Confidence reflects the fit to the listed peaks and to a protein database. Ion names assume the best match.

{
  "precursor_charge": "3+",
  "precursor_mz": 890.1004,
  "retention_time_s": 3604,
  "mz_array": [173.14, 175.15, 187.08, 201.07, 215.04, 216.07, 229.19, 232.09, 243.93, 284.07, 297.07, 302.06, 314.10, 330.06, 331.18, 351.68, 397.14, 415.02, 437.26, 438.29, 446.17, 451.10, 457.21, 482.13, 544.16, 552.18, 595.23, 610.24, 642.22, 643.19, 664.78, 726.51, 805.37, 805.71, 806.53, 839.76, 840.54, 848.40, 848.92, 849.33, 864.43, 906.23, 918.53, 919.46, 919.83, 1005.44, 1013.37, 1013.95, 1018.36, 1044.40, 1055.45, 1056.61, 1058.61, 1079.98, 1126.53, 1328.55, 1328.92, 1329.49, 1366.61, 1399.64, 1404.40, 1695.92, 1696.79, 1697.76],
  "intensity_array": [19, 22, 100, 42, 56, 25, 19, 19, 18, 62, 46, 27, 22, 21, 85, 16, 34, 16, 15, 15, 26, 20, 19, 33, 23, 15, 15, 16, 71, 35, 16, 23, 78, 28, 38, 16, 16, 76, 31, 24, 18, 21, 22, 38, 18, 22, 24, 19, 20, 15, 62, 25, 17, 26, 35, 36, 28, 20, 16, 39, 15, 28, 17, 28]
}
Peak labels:
m/z 175.15: y1
m/z 187.08: a2
m/z 215.04: b2
m/z 232.09: y2
m/z 284.07: b3-18
m/z 302.06: b3
m/z 314.10: y3-17
m/z 331.18: y3
m/z 397.14: b4-18
m/z 415.02: b4
m/z 446.17: y4
m/z 544.16: b5
m/z 642.22: y6
m/z 664.78: y12(2+)
m/z 805.37: y7
m/z 848.40: y16(2+)
m/z 906.23: y17(2+)
m/z 918.53: y8
m/z 1013.37: y19(2+)
m/z 1055.45: y9
m/z 1056.61: y9 13C
m/z 1126.53: y10
m/z 1328.55: y12
m/z 1399.64: y13
m/z 1695.92: y16
m/z 1696.79: y16 13C
Putative peptide: DVSLEVSQDPAQASDAHIYPVDVGR (almost certain)
Molecular formula: C114H178N32O42
Theoretical neutral mass: 2667.2776 Da
Mass error: +0.6 ppm
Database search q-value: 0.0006
Observed mass: 2667.279 Da
Peptide ends: one end was not made by the enzyme
Stretches of unproven order: D1-V2, S7-Q8, P10-Q12, S14-D15, P20-V21

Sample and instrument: Enzyme used for proteolysis: trypsin. Fragmentation type: HCD. MS2 resolution: low (0.5 m/z tolerance).